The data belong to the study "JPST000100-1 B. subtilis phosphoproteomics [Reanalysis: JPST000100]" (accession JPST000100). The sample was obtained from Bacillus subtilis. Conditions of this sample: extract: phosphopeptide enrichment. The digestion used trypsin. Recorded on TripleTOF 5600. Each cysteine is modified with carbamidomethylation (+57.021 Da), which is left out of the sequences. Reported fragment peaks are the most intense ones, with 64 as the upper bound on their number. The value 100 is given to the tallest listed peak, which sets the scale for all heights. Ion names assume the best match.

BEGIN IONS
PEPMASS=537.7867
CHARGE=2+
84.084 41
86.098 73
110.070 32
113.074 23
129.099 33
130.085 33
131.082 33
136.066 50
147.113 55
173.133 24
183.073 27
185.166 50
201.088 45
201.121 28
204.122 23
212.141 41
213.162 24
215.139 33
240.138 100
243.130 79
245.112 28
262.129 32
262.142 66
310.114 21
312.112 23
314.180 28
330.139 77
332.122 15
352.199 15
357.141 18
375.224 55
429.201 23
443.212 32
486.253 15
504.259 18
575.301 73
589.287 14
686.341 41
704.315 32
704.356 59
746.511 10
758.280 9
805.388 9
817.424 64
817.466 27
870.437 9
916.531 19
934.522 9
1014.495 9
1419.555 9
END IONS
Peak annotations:
147.113,y1+ +K
262.142,y2+ +D
375.224,y3+ +L
504.259,y4+ +E
575.301,y5+ +A
704.356,y6+ +E
817.424,y7+ +I
130.085,y1-NH3+
245.112,y2-NH3+
486.253,y4-H2O+
686.341,y6-H2O+
240.138,b3-H2O+
131.082,a2+
201.088,internal EA
201.121,internal TV
443.212,internal IEAE
86.098,L/I immonium
Peptide candidates:
1. GTVIEAELDK (99%)
Calculated monoisotopic mass: 1073.5605 Da
Precursor error: -1.5 ppm
Matched intensity: 48%
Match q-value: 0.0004
Protein: Translation initiation factor IF-2 (infB, P17889)
Protein positions: 395-404
Taxon: Bacillus subtilis
Neutral mass: 1073.559 Da